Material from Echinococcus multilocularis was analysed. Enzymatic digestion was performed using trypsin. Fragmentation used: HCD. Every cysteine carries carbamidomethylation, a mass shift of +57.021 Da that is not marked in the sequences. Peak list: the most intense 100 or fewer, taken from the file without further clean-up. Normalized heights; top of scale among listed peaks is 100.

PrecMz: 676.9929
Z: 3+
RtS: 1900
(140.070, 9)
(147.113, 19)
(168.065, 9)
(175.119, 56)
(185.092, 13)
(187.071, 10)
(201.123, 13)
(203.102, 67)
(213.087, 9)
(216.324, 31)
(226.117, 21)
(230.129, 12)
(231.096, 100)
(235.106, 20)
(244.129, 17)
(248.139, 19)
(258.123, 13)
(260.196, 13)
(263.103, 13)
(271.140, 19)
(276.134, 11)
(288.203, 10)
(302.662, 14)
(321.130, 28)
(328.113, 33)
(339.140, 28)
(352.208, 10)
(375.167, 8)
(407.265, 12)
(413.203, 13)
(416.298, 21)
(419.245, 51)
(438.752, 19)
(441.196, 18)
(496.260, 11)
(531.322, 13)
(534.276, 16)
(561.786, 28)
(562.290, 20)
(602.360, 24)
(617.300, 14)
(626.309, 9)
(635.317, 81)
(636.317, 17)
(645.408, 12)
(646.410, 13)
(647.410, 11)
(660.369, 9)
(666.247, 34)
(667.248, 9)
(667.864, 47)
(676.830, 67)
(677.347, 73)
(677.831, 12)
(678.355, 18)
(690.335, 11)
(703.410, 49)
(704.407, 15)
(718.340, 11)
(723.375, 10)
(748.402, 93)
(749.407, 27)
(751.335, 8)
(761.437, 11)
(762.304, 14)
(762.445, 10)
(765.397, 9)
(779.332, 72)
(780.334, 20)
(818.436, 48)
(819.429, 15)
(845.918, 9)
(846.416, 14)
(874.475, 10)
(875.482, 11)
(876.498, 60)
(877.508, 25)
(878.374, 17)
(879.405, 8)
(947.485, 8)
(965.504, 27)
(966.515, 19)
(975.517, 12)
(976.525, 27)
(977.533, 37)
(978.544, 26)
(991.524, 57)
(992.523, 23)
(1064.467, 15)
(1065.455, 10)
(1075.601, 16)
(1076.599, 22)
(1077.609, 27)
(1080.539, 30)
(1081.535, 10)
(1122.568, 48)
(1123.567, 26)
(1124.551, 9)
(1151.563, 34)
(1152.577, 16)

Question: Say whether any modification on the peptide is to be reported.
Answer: No, nothing to report.

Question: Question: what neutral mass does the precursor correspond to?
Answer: 2027.957 Da, which is the difference m/z − 1.00728 multiplied by 3.

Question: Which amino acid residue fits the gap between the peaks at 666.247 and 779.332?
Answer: Here the gap is 113.085, a match for leucine or isoleucine (L/I) with its residue mass of 113.084.

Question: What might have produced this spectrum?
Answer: SNHPDDIVADFDTADRLK
Probability correct: 99%

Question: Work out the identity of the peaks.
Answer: 147.113 (y1); 260.196 (y2); 321.130 (b3-H2O); 328.113 (internal-PDD); 339.140 (b3); 352.208 (y6++); 416.298 (y3); 441.196 (internal-PDDI); 531.322 (y4); 602.360 (y5); 666.247 (b6); 667.248 (b6 13C); 703.410 (y6); 704.407 (y6 13C); 751.335 (a7); 762.304 (b7-NH3); 779.332 (b7); 780.334 (b7 13C); 818.436 (y7); 845.918 (y15++); 846.416 (y15++ 13C); 947.485 (y8-H2O); 965.504 (y8); 966.515 (y8 13C); 1064.467 (b10); 1080.539 (y9); 1081.535 (y9 13C); 1151.563 (y10)

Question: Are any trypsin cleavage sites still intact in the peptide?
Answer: The enzyme failed to cut after R16, giving a count of 1.

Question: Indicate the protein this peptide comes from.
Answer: Endophilin B2 (EmuJ_000060900, A0A087VXH4), residues 32 to 49.